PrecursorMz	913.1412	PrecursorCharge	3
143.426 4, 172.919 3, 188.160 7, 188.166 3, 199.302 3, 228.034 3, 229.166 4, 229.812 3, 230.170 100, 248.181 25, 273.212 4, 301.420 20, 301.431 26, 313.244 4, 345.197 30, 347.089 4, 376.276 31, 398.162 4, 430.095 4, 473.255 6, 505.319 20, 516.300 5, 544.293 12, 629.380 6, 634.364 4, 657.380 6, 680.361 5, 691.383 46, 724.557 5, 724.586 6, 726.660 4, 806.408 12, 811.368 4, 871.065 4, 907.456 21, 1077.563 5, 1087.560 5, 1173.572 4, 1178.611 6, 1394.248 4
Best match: [TMT6plex]-DQALK[TMT6plex]DDDAETGLTDGEEK[TMT6plex]
Confidence: 0.99
Formula: C106[13C]12H192N25[15N]3O45; Calculated mass: 2736.3910 Da; Matched intensity: 67%; Protein: Synaptotagmin-1 (Syt1, P46096); Location: 115-133; Organism: Mus musculus; Precursor neutral mass: 2736.402 Da; Order not fixed by the main ion series: K5-D8, A9-E10, G12-L13
Fragment ions: 230.170 is intact tag, 345.197 is b1, 376.276 is y1, 473.255 is b2, 505.319 is y2, 516.300 is a3, 544.293 is b3, 629.380 is a4, 634.364 is y3, 657.380 is b4, 680.361 is b8++, 691.383 is y4, 806.408 is y5, 907.456 is y6, 1077.563 is y8, 1178.611 is y9

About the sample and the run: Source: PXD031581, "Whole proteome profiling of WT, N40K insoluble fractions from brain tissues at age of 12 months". The sample is from Mus musculus. Digest: trypsin. Instrument: Q Exactive HF, HCD.